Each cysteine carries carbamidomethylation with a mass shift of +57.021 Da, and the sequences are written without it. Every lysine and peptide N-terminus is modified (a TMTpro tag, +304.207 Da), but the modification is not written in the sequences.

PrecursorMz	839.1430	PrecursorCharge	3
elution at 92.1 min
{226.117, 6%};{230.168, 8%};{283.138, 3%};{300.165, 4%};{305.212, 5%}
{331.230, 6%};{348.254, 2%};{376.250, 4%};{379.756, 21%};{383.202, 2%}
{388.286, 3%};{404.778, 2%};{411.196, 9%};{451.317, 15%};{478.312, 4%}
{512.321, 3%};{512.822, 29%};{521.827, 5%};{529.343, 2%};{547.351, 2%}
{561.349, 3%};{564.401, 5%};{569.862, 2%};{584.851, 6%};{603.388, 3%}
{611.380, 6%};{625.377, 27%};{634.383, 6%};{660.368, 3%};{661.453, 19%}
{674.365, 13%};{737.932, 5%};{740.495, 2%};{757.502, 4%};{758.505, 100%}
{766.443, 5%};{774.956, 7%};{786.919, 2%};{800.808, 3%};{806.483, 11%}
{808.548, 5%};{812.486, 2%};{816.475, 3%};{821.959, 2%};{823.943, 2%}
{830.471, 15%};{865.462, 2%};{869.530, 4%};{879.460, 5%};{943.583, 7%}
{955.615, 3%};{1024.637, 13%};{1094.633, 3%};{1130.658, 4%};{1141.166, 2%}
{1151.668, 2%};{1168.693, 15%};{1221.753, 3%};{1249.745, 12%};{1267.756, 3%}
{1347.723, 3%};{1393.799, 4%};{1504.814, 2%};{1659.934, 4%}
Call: AKFS[Phospho]PQPQGQPPLK
Probability correct: 99%
Elemental formula: C94[13C]21H187N22[15N]6O31P
Theoretical neutral mass: 2514.4181 Da
Error: -4.4 ppm
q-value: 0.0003
Residues whose order the peaks leave open: P5-Q6, P7-Q8, G9-Q10
Labelled peaks: 451.317 = y1 +K | 564.401 = y2 +L | 661.453 = y3 +P | 331.230 = y3++ | 758.505 = y4 +P | 379.756 = y4++ | 943.583 = y6 +GQ | 1168.693 = y8 +PQ | 584.851 = y8++ | 1393.799 = y10 +PQ | 376.250 = b1 +A | 808.548 = b2 +K | 404.778 = b2++ | 955.615 = b3 +F | 478.312 = b3++ | 1347.723 = b6 +S[Phospho]PQ | 674.365 = b6++ | 786.919 = b8++ +PQ | 879.460 = b10++ +GQ | 740.495 = y4-H2O | 869.530 = y5-NH3 | 1151.668 = y8-NH3 | 1024.637 = b4-H3PO4 | 512.822 = b4-H3PO4++ | 561.349 = b5-H3PO4++ | 1249.745 = b6-H3PO4 | 625.377 = b6-H3PO4++ | 737.932 = b8-H3PO4++ | 766.443 = b9-H3PO4++ | 1659.934 = b10-H3PO4 | 830.471 = b10-H3PO4++ | 348.254 = a1 | 806.483 = prec-H3PO4+++ | 226.117 = PQ internal | 283.138 = PQG internal | 411.196 = QPQG internal | 305.212 = whole tag

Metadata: Sample conditions: fraction: 1. Digestion of the proteins employed trypsin. The experiment used HCD for fragmentation.